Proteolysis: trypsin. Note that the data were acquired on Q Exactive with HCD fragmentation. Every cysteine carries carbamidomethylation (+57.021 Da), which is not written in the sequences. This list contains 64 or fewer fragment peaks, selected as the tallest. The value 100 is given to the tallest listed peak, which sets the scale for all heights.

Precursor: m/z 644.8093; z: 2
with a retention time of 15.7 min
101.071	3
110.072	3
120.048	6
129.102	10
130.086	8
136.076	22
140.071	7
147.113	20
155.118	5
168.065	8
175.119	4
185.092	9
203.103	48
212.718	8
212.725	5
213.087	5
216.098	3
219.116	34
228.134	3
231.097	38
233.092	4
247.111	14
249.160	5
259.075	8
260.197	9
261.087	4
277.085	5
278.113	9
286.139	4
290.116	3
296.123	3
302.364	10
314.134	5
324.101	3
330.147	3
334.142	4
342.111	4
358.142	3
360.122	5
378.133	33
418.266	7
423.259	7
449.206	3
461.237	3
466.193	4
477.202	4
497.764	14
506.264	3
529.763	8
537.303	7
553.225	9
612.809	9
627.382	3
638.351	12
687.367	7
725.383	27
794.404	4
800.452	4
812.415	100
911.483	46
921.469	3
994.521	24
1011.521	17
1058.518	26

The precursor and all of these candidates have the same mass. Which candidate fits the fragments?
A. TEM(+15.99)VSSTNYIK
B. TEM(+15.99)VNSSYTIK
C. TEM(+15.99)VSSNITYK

A

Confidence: almost certain, 99%
Fragment assignments: y1 (147.113) | y2 (260.197) | y3 (423.259) | y4 (537.303) | y5 (638.351) | y6 (725.383) | y7 (812.415) | y8 (911.483) | y9 (1058.518) | y9++ (529.763) | b2 (231.097) | b3 (378.133) | b4 (477.202) | y1-H2O (129.102) | y1-NH3 (130.086) | y7-H2O (794.404) | y9-CH4SO (994.521) | y9-CH4SO++ (497.764) | b2-H2O (213.087) | b3-CH4SO (314.134) | b3-H2O (360.122) | a2 (203.103) | a4 (449.206) | p-CH4SO++ (612.809) | internal-TN (216.098) | internal-M(+15.99)V-CO (219.116) | internal-M(+15.99)V (247.111) | internal-EM(+15.99)-H2O (259.075) | internal-EM(+15.99) (277.085) | internal-NY (278.113) | internal-M(+15.99)VS (334.142) | internal-STNY (466.193) | immonium Y (136.076)